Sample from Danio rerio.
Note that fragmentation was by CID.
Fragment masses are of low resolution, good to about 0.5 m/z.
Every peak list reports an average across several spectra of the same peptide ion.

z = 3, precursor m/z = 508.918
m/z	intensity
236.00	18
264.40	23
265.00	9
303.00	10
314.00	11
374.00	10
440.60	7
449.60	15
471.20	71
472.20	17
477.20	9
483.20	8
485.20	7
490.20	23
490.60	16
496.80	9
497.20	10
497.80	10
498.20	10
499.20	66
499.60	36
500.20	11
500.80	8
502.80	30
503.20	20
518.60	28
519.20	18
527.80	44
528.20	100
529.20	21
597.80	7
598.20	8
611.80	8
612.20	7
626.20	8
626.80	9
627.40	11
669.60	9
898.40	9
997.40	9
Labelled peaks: y3 +GAR 303.00, y4 +A 374.00, y5 +P 471.20, y5 2+ 236.00, y6 +G 528.20, y7 +V 627.40, y11 2+ 477.20, y14 2+ +PSG 598.20, y15 2+ +G 626.80, y16 2+ +S 669.60, b11 898.40, b11 2+ 449.60, b12 +V 997.40, b12 2+ 499.20, b13 2+ +G 527.80, b15 2+ +PA 611.80, b11-H2O 2+ 440.60, b12-H2O 2+ 490.20, b13-H2O 2+ 518.60, y7 2+ or b4-NH3 314.00, p-H2O 3+ 502.80, y5 iso1 472.20, y6 iso1 529.20
Proposed peptide: GESGPSGPTGAVGPAGAR (confident, 99%)
Modified residues: none
Formula: C62H101N21O24
Backbone bonds with an ion: 9 of 17
Order taken from the database: G1-E2, P5-G7, P8-A11, G16-R18